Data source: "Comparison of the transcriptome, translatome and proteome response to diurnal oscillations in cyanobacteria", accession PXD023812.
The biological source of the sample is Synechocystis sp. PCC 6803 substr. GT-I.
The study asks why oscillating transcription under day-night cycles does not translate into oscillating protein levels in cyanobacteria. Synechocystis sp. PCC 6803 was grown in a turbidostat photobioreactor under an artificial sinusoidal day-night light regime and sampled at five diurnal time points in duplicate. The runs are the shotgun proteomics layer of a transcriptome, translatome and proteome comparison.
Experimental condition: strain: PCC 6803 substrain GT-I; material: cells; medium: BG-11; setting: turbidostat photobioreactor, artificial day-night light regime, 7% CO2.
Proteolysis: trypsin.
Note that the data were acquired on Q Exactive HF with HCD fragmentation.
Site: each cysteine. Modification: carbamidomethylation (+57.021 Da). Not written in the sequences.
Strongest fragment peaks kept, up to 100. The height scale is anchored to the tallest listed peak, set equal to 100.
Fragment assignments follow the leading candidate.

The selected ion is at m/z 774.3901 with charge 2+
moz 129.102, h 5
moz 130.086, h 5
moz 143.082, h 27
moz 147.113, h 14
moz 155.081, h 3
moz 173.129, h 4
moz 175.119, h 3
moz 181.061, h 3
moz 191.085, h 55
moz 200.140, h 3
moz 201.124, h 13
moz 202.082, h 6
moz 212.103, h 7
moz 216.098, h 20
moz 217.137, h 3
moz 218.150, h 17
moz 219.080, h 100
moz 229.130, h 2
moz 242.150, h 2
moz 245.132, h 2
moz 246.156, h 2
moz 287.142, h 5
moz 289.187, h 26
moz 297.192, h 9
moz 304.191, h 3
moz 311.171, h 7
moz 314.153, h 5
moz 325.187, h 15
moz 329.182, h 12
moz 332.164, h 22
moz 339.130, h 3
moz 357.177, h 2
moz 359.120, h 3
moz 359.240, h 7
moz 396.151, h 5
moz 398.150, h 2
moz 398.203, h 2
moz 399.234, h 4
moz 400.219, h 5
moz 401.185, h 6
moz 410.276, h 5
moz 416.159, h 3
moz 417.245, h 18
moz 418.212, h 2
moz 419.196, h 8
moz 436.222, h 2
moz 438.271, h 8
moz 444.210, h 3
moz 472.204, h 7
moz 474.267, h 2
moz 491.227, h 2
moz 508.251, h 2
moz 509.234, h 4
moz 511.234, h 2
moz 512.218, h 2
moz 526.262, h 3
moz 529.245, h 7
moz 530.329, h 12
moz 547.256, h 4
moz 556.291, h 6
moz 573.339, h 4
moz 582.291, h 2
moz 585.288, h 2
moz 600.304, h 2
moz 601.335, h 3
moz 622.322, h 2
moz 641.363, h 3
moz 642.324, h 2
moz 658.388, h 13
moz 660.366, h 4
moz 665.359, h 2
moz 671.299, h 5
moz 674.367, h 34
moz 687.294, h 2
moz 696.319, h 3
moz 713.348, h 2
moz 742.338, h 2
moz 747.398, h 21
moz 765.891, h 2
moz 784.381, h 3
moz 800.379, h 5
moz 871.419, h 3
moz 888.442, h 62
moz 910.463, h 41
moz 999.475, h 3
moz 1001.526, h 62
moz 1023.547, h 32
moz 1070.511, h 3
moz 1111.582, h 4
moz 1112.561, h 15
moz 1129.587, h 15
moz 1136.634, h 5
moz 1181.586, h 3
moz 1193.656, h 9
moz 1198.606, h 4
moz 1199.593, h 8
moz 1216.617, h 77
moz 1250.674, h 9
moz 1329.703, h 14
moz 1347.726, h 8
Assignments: y1-H2O at 129.102, y1-NH3 at 130.086, int(AA) at 143.082, y1 at 147.113, a2 at 191.085, y2-H2O at 200.140, y2-NH3 at 201.124, int(SQ) at 216.098, int(MI-CO) at 217.137, y2 at 218.150, b2 at 219.080, int(QL) at 242.150, int(MI) at 245.132, y3 at 289.187, int(ISQ-H2O) at 311.171, b3-H2O at 314.153, int(ISQ) at 329.182, b3 at 332.164, int(QLD) at 357.177, int(DDQ) at 359.120, y4-H2O at 399.234, y4-NH3 at 400.219, b4-H2O at 401.185, y4 at 417.245, b4 at 419.196, int(SQLD) at 444.210, int(QLDD) at 472.204, b5-H2O at 529.245, y5 at 530.329, b5 at 547.256, y10-H2O²⁺ at 556.291, y11-NH3²⁺ at 600.304, y6-NH3 at 641.363, b6-H2O at 642.324, y6 at 658.388, y12²⁺ at 665.359, y8-NH3 at 871.419, y8 at 888.442, y9 at 1001.526, y10-H2O at 1111.582, y10-NH3 at 1112.561, y10 at 1129.587, y11-H2O at 1198.606, y11-NH3 at 1199.593, y11 at 1216.617, y12 at 1329.703
Candidate: SMISQLDDQLQAAK (99%)
PTMs: none
Calculated mass: 1546.7661 Da
Precursor mass error: -0.3 ppm
Matched intensity: 68%
Backbone bonds with an ion: 11 of 13
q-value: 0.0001
Protein match: Ferredoxin (slr0148, P74447)
Protein positions: 164-177
Organism: Synechocystis sp.
Observed mass: 1546.766 Da
Residues whose order the peaks leave open: S1-M2
Likely co-fragmented peptide: SNPGGLLYSSVDIAR, 2+, precursor 774.90. Ions: y1 at 175.119, b2 at 202.082, y2 at 246.156, y3 at 359.240, y4 at 474.267, b6 at 526.262, y5 at 573.339, y6 at 660.366, y7 at 747.398, y8 at 910.463, y9 at 1023.547, y10 at 1136.634, y11 at 1193.656, y12 at 1250.674, y13 at 1347.726